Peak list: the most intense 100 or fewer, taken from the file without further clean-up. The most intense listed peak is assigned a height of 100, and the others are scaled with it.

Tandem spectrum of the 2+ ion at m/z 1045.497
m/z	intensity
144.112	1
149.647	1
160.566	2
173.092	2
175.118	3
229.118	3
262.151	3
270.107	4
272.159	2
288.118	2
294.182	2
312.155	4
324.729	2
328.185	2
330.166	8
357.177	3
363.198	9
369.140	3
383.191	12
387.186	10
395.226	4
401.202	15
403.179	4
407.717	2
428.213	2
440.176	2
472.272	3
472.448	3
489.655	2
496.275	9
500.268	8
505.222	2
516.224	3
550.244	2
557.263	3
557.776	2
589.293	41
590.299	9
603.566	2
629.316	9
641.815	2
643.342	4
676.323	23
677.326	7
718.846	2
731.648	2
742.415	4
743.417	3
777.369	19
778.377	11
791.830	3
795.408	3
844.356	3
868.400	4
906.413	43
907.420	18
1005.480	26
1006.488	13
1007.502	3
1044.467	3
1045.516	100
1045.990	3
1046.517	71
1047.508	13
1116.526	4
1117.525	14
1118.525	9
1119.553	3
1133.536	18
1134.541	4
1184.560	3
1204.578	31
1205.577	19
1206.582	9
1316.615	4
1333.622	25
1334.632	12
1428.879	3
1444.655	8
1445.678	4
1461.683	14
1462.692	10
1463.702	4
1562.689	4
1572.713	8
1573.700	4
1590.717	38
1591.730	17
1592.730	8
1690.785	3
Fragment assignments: 175.118 y1 +R, 262.151 y2 +S, 363.198 y3 +T, 589.293 y5 +PE, 676.323 y6 +S, 777.369 y7 +T, 906.413 y8 +E, 1005.480 y9 +V, 1133.536 y10 +Q, 1204.578 y11 +A, 1333.622 y12 +E, 1461.683 y13 +Q, 1590.717 y14 +E, 229.118 b2 +ID, 330.166 b3 +T, 401.202 b4 +A, 500.268 b5 +V, 629.316 b6 +E, 1184.560 b11, 1116.526 y10-17, 1444.655 y13-17, 1572.713 y14-18, 312.155 b3-18, 383.191 b4-18, 868.400 b8-18, 472.272 a5, 173.092 int(TA), 270.107 int(DTA-18), 272.159 int(TAV), 288.118 int(DTA), 357.177 int(VEQ), 387.186 int(DTAV), 428.213 int(AVEQ), 590.299 y5 13C, 677.326 y6 13C, 778.377 y7 13C, 907.420 y8 13C, 1006.488 y9 13C, 1134.541 y10 13C, 1205.577 y11 13C, 1206.582 y11 13C2, 1334.632 y12 13C, 1462.692 y13 13C, 1463.702 y13 13C2, 1591.730 y14 13C, 1592.730 y14 13C2
Shortlist:
- IDTAVEQEAQVETSPETSR, probability 99%
Matched intensity: 63%
Protein: Chromosome-associated kinesin KIF4A (KIF4A, O95239)
Position in protein: 488-506
Neutral mass: 2088.979 Da

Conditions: This one is from Homo sapiens. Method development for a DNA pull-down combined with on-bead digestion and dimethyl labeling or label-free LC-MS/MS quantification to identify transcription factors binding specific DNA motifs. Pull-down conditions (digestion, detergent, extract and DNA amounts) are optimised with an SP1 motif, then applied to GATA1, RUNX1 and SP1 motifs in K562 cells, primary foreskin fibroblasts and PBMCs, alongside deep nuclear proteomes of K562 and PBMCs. Conditions of this sample: strain: K562; treatment: none (nuclear proteome); extract: nuclear extract, FASP digest; method: label-free, SAX fractionation; fraction: SAX pH 6. Acquired with HCD fragmentation.